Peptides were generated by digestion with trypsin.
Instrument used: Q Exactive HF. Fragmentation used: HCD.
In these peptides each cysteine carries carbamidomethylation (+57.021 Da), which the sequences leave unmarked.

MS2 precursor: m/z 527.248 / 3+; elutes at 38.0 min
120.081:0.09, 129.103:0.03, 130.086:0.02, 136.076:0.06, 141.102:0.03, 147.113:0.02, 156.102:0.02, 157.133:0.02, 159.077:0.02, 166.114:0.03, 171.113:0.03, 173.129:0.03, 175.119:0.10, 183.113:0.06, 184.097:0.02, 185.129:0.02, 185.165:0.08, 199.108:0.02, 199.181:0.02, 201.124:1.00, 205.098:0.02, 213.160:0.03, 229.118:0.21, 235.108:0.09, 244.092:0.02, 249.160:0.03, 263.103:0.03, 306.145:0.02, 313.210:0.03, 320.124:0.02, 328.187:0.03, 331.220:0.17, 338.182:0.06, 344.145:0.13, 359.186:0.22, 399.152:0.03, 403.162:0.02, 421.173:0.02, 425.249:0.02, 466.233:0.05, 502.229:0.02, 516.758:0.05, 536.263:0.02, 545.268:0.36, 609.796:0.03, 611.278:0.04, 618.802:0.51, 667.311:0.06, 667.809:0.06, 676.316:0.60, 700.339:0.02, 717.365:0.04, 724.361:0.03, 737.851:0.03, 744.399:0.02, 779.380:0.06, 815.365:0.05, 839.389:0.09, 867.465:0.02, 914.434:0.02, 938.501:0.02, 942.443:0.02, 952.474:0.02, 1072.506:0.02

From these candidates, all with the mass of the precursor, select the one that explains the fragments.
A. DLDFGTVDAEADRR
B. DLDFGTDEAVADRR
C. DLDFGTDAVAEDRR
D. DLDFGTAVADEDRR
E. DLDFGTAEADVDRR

A (DLDFGTVDAEADRR). Looking at matched b and y ions, we get 12 for A, 10 for B, 10 for C, 10 for D and 10 for E.

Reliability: near certain, 99%
Annotated peaks:
| m/z | ion |
|---|---|
| 120.081 | imm F |
| 159.077 | internal GT |
| 166.114 | y2²⁺ |
| 175.119 | y1 |
| 201.124 | a2 |
| 205.098 | internal FG |
| 229.118 | b2 |
| 235.108 | internal DF-CO |
| 263.103 | internal DF |
| 306.145 | internal FGT |
| 313.210 | y2-H2O |
| 320.124 | internal DFG |
| 331.220 | y2 |
| 344.145 | b3 |
| 359.186 | y6²⁺ |
| 421.173 | internal DFGT |
| 466.233 | y8²⁺ |
| 516.758 | y9²⁺ |
| 536.263 | y10-H2O²⁺ |
| 545.268 | y10²⁺ |
| 609.796 | y11-H2O²⁺ |
| 618.802 | y11²⁺ |
| 667.311 | y12-H2O²⁺ |
| 667.809 | y12-NH3²⁺ |
| 676.316 | y12²⁺ |
| 700.339 | y6-NH3 |
| 717.365 | y6 |
| 815.365 | y7-NH3 |
| 914.434 | y8-NH3 |
| 1072.506 | y10-NH3 |
Further peaks fit a co-eluting peptide: VLDLSADYR, 2+, precursor 526.27. Ions: b2 213.160, b3 328.187, y2 338.182, y5 611.278, y6 724.361, y7 839.389, y8 952.474